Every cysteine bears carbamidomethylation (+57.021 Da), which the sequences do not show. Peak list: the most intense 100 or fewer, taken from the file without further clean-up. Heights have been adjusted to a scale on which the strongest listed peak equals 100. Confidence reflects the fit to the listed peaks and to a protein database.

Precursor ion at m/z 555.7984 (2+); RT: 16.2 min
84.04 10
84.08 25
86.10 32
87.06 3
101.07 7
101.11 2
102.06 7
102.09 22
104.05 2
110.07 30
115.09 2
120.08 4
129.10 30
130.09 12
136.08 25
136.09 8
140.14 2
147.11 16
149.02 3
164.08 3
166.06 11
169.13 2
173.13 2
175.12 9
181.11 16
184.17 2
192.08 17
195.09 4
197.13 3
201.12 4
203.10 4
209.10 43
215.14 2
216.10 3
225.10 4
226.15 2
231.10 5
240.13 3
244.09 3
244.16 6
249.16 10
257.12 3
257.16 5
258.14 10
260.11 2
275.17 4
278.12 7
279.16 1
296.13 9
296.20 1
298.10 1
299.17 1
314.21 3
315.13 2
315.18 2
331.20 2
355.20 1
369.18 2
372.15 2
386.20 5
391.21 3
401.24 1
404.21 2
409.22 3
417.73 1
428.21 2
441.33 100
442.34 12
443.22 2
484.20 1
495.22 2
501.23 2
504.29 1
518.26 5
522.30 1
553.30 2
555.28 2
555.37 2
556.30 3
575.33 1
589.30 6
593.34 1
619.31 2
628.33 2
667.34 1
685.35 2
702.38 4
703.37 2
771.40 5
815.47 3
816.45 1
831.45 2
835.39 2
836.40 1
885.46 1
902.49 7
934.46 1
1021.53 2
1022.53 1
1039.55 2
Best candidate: AHSILANEQK - confident, 99%
Calculated monoisotopic mass: 1109.5829 Da | Precursor mass error: -0.6 ppm | Matched intensity: 50% | Bond coverage: 9 of 9 | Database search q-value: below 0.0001 | Source protein: Putative DNAj domain (A0A3Q0KBE4) | Location: 73-82 | Residues the ladder does not order: none
Interpreted peaks: 147.11 (y1) | 275.17 (y2) | 404.21 (y3) | 518.26 (y4) | 589.30 (y5) | 702.38 (y6) | 815.47 (y7) | 902.49 (y8) | 1039.55 (y9) | 209.10 (b2) | 296.13 (b3) | 409.22 (b4) | 522.30 (b5) | 593.34 (b6) | 129.10 (y1-H2O) | 130.09 (y1-NH3) | 257.16 (y2-H2O) | 258.14 (y2-NH3) | 386.20 (y3-H2O) | 501.23 (y4-NH3) | 685.35 (y6-NH3) | 885.46 (y8-NH3) | 278.12 (b3-H2O) | 391.21 (b4-H2O) | 504.29 (b5-H2O) | 575.33 (b6-H2O) | 181.11 (a2) | 296.20 (internal SIL-H2O) | 299.17 (internal LAN) | 314.21 (internal SIL) | 315.13 (internal ANE) | 372.15 (internal NEQ) | 428.21 (internal LANE) | 84.04 (imm E-H2O) | 84.08 (imm K-NH3) | 86.10 (imm L/I) | 87.06 (imm N) | 101.07 (imm Q) | 101.11 (imm K) | 102.06 (imm E) | 110.07 (imm H)

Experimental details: Sample species: Schistosoma mansoni. Sample details: material: male head; time: adult, 45 days after mouse infection; sex: male. The digesting enzyme was trypsin.